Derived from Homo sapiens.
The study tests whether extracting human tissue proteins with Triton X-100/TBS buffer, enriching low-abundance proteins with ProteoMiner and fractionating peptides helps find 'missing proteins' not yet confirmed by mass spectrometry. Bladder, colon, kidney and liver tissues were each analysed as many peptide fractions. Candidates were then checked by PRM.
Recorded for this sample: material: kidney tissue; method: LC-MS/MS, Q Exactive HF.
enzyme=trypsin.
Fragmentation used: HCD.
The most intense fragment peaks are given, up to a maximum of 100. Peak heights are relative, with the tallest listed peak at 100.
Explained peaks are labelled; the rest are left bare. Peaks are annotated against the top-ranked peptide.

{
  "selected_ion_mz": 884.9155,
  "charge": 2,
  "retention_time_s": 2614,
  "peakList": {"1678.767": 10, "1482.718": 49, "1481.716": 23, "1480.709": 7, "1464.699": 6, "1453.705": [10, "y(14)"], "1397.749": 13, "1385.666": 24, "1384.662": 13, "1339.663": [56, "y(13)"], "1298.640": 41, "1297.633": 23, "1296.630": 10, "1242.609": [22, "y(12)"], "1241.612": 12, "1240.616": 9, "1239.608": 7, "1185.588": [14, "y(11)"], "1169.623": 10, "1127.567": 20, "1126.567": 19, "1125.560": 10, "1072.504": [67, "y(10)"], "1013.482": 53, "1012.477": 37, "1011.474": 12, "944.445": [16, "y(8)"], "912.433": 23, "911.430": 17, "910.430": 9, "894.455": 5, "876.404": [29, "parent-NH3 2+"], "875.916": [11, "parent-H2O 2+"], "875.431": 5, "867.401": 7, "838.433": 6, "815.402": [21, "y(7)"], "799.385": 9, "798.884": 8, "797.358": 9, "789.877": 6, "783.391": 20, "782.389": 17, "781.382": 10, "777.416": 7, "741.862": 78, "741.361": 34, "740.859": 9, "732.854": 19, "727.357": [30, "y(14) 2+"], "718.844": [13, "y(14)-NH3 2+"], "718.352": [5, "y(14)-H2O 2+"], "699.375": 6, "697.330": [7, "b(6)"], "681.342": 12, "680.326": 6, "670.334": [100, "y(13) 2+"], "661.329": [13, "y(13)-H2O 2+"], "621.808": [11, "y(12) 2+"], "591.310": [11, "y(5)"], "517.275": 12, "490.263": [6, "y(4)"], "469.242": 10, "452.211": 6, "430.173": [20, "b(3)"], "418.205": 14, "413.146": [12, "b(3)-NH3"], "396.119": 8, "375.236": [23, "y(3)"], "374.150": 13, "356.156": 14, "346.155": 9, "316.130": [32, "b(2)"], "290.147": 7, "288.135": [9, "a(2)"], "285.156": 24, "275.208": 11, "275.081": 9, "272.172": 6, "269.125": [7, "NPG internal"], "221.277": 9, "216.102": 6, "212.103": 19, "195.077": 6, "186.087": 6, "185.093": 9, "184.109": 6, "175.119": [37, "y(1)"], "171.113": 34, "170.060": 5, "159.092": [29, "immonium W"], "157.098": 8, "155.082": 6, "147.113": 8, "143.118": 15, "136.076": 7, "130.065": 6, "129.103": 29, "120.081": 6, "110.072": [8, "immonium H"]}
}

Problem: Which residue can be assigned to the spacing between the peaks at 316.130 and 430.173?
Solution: Taking the difference yields 114.043, in agreement with asparagine (N), residue mass 114.043.

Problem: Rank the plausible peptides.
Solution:
  WENPGLGAESHTDSLR | confident, 99%

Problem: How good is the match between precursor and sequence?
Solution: The deviation from the calculated m/z of 884.9161 is -0.7 ppm.

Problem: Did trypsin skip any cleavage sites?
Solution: No missed cleavages.

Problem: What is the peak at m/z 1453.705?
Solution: The peak at m/z 1453.705 is assigned to y(14), which represents the last 14 residues (NPGLGAESHTDSLR), charge 1+.